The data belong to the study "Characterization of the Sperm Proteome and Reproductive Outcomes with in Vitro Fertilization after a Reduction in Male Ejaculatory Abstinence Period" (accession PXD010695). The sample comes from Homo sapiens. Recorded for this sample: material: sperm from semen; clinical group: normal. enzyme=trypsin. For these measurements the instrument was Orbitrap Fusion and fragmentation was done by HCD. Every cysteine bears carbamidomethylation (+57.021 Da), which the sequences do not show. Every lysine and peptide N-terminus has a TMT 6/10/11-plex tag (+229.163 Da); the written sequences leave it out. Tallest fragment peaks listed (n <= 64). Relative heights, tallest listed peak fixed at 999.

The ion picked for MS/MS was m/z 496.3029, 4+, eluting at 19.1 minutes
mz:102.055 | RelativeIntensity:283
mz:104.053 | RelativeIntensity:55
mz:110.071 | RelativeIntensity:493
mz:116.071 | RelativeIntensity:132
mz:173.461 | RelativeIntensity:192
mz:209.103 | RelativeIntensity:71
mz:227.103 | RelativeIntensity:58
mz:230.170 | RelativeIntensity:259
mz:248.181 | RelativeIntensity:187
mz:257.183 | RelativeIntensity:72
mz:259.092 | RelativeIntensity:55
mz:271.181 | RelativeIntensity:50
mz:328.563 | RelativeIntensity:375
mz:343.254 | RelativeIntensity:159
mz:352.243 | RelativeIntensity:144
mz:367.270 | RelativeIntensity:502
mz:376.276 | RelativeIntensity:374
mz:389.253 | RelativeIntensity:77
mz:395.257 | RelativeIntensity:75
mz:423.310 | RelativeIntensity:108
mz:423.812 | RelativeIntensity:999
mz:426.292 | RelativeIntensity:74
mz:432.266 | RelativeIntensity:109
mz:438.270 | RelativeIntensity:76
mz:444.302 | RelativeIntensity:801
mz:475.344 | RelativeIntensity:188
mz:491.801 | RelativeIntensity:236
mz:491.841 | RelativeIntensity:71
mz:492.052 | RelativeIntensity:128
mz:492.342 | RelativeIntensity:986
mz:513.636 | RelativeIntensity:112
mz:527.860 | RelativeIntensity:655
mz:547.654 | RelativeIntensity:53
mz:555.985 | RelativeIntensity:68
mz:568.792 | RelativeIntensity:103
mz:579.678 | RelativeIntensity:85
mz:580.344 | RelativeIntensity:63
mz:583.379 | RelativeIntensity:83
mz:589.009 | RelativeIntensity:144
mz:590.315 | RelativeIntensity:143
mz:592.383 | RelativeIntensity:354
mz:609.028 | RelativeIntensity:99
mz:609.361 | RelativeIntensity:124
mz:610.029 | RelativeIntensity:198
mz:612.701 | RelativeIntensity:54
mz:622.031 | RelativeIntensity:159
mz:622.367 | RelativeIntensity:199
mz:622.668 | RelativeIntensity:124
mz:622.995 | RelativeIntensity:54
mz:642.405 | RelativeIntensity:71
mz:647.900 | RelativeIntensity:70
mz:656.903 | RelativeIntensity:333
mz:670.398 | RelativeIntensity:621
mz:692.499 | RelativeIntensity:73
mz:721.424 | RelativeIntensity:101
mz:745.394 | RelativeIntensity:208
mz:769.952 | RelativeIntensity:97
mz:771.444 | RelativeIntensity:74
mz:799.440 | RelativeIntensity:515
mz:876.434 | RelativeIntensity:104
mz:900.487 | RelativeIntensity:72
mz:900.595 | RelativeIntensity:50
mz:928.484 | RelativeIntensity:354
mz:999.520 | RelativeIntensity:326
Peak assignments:
376.276,y1+
367.270,y2++
423.812,y3++
492.342,y4++
328.563,y4+++
527.860,y5++
352.243,y5+++
592.383,y6++
395.257,y6+++
656.903,y7++
438.270,y7+++
721.424,y8++
769.952,y9++
513.636,y9+++
343.254,b1+
444.302,b2+
670.398,b4+
799.440,b5+
928.484,b6+
999.520,b7+
568.792,b8++
583.379,y6-H2O++
647.900,y7-H2O++
426.292,b2-H2O+
642.405,a4+
771.444,a5+
900.487,a6+
491.801,p-H2O++++
209.103,int. AH
227.103,int. PE
259.092,int. EE
102.055,Imm-E
110.071,Imm-H
230.170,whole tag
492.052,p-H2O++++ isotope
Rank 1: LTPEEEAHLKK (0.99)
Mods: only the fixed ones | Calculated monoisotopic mass: 1981.1817 Da | Mass error: +0.4 ppm | Bond coverage: 10 of 10